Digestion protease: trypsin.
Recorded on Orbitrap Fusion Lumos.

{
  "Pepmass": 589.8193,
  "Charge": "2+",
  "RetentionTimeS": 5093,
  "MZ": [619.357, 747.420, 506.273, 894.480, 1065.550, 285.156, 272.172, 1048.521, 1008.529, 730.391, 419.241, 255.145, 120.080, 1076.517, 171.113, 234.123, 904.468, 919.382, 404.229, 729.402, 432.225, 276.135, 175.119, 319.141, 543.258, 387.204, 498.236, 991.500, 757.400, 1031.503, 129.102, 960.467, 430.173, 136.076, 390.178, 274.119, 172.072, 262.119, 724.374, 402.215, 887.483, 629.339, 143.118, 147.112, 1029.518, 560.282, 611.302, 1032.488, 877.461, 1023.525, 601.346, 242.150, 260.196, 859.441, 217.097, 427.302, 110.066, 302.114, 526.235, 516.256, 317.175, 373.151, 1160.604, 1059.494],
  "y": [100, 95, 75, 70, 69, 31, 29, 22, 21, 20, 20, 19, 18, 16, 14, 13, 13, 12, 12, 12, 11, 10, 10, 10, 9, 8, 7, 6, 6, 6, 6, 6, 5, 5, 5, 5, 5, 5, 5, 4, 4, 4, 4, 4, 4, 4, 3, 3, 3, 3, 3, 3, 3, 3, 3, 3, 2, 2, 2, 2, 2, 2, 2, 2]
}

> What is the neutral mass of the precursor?
1177.624 Da, calculated as (m/z − 1.00728) × 2.

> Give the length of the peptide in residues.
Number of residues: 10.

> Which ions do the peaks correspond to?
120.080 F immonium, 143.118 a2, 171.113 b2, 172.072 GN internal, 175.119 y1, 234.123 NF-CO internal, 242.150 QL internal, 255.145 y2-NH3, 262.119 NF internal, 272.172 y2, 276.135 FQ internal, 285.156 b3, 319.141 GNF internal, 390.178 NFQ internal, 402.215 y3-NH3, 404.229 a4, 419.241 y3, 432.225 b4, 506.273 y4, 543.258 b5-NH3, 560.282 b5, 601.346 y5-H2O, 619.357 y5, 729.402 y6-H2O, 730.391 y6-NH3, 747.420 y6, 877.461 y7-NH3, 894.480 y7, 991.500 y8-NH3, 1008.529 y8, 1048.521 y9-NH3, 1065.550 y9

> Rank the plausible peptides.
{"LGNFQLSFPR": 0.99}

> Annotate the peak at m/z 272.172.
The m/z 272.172 peak is y2, meaning the last 2 residues (PR), charge 1+.

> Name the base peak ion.
That's y5 at m/z 619.357, in other words the last 5 residues (LSFPR), charge 1+.

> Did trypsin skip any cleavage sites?
No, none.

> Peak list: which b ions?
b2, b3, b4 and b5.